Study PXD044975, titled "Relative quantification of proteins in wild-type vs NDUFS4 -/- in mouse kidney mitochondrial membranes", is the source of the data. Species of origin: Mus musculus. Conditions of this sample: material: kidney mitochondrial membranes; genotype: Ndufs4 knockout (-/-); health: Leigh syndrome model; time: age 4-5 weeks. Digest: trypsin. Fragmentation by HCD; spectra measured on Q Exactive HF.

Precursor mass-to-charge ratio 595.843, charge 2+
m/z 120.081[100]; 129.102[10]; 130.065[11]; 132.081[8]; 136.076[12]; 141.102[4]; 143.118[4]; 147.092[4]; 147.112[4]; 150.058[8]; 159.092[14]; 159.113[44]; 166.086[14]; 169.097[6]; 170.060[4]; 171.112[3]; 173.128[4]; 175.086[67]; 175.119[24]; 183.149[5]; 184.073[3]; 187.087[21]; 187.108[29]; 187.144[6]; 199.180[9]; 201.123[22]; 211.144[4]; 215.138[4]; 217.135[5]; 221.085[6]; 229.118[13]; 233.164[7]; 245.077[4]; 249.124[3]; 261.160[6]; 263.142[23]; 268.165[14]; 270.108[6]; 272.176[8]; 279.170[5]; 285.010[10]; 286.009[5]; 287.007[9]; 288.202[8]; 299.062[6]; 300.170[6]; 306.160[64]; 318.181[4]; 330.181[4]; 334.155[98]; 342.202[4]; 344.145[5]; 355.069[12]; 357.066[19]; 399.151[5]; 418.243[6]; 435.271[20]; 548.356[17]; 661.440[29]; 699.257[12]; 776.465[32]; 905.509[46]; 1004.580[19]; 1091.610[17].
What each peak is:
- immonium F, 120.081
- a2, 159.113
- b2-H2O, 169.097
- y1, 175.119
- b2, 187.108
- int VE-CO, 201.123
- int VE, 229.118
- int LF-CO, 233.164
- int ED, 245.077
- int LF, 261.160
- b3-H2O, 268.165
- y2, 288.202
- int DLL, 342.202
- int VED, 344.145
- y3-NH3, 418.243
- y3, 435.271
- y4, 548.356
- y5, 661.440
- y6, 776.465
- y7, 905.509
- y8, 1004.580
- y9, 1091.610
Call: VSVEDLLFIR 0.99
Mods: none; Calculated monoisotopic mass: 1189.6707 Da; Bonds covered: 9 of 9; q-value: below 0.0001; Taxon: Mus musculus; Peptide ends: one end was not made by the enzyme